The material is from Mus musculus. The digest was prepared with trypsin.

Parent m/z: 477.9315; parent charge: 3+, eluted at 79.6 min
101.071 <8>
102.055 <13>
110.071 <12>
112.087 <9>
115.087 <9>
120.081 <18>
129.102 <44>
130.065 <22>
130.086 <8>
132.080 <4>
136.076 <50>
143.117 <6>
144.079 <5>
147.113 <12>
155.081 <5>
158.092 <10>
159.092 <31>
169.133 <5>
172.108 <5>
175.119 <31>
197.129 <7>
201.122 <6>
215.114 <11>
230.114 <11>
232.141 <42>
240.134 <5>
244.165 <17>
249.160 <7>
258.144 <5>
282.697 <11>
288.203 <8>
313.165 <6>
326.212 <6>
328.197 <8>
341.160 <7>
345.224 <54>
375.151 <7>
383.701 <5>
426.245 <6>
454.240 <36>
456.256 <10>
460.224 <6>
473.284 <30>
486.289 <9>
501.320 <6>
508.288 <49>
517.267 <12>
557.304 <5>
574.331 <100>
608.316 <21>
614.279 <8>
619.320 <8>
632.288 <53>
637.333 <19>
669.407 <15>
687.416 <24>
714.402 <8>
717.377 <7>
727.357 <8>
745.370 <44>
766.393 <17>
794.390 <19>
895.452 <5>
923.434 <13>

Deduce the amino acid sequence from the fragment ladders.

Precursor m/z 477.9315, charge 3+, neutral mass 1430.773 Da.

The y series is read from the C-terminus and starts from water plus a proton (19.018):
y1 175.119: +156.101 = R
y2 232.141: +57.022 = G
y3 345.224: +113.083 = L/I
y4 473.284: +128.060 = Q
y5 574.331: +101.047 = T
y6 687.416: +113.085 = L/I
From the last y ion up to MH+: 744.36 = a gap, not read here

b series read N-terminus first; origin at a proton (1.007):
b2 258.144: +257.137 = a gap, perhaps E + K, or R + T
b ion 517.267: +259.123 = a gap, perhaps K + M
b ion 632.288: +115.021 = D
b ion 745.370: +113.082 = L/I

Combined: (257.137 Da)(259.123 Da)DLLTQLGR. These steps give only the mass of each gap. L is written for L/I.

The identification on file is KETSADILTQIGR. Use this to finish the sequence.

257.137: KE, 257.138 by calculation
259.123: TSA, 259.117 by calculation
The whole peptide comes to 1430.773 Da, against 1430.773 measured.

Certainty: confident, 99%
Fragment assignments: 175.12 is y1, 232.14 is y2, 345.22 is y3, 473.28 is y4, 574.33 is y5, 687.42 is y6, 258.14 is b2, 517.27 is b5, 632.29 is b6, 745.37 is b7, 158.09 is y1-NH3, 215.11 is y2-NH3, 328.20 is y3-NH3, 456.26 is y4-NH3, 557.30 is y5-NH3, 669.41 is y6-H2O, 240.13 is b2-H2O, 614.28 is b6-H2O, 727.36 is b7-H2O, 717.38 is a7, 230.11 is int. TQ, 375.15 is int. TSAD, 101.07 is immonium Q, 102.06 is immonium E, 112.09 is immonium R-NH3